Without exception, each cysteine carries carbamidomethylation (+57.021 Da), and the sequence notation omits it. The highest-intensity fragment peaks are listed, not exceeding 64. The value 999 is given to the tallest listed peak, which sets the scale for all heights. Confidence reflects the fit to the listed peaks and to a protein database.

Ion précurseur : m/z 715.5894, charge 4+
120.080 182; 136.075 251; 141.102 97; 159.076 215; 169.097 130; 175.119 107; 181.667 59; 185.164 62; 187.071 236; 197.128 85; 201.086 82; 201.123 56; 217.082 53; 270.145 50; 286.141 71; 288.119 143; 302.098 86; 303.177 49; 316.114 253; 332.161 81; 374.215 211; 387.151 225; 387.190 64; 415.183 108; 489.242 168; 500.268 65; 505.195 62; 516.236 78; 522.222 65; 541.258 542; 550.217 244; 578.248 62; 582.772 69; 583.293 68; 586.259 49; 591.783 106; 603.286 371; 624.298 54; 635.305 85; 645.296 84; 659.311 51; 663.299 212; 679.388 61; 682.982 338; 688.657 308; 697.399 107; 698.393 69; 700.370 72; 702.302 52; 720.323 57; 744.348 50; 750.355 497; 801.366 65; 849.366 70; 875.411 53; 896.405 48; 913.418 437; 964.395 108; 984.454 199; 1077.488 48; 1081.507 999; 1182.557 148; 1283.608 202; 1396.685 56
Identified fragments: 175.119 y1, 303.177 y2, 374.215 y3, 489.242 y4, 603.286 y5, 750.355 y6, 913.418 y7, 984.454 y8, 1081.507 y9, 541.258 y9++, 1182.557 y10, 591.783 y10++, 1283.608 y11, 1396.685 y12, 187.071 b2, 316.114 b3, 387.151 b4, 550.217 b5, 663.299 b6, 720.323 b7, 849.366 b8, 964.395 b9, 1077.488 b10, 586.259 y5-NH3, 582.772 y10-H2O++, 645.296 b6-H2O, 702.302 b7-H2O, 159.076 a2, 288.119 a3, 522.222 a5, 635.305 a6, 141.102 int(PA-CO), 169.097 int(PA), 201.086 int(AE), 217.082 int(TD), 270.145 int(TPA), 286.141 int(DAV), 302.098 int(GED), 332.161 int(PAY), 387.190 int(TDAV), 415.183 int(LGED), 120.080 immonium F, 136.075 immonium Y
Candidates, best first:
#1 DAEAYLGEDITDAVITTPAYFNDAQR | firm
Mods: none
Elemental formula: C125H187N31O46
Calculated mass: 2858.3246 Da
Error: +1.3 ppm
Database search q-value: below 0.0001
Protein's organism: Mycobacterium tuberculosis
Residues the ladder does not order: D1-A2, T11-V14

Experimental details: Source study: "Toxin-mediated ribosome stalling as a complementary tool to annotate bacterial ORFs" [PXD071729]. The origin of the sample is Mycobacterium tuberculosis H37Rv. Enzymatic digestion was performed using trypsin. MS used: Orbitrap Eclipse.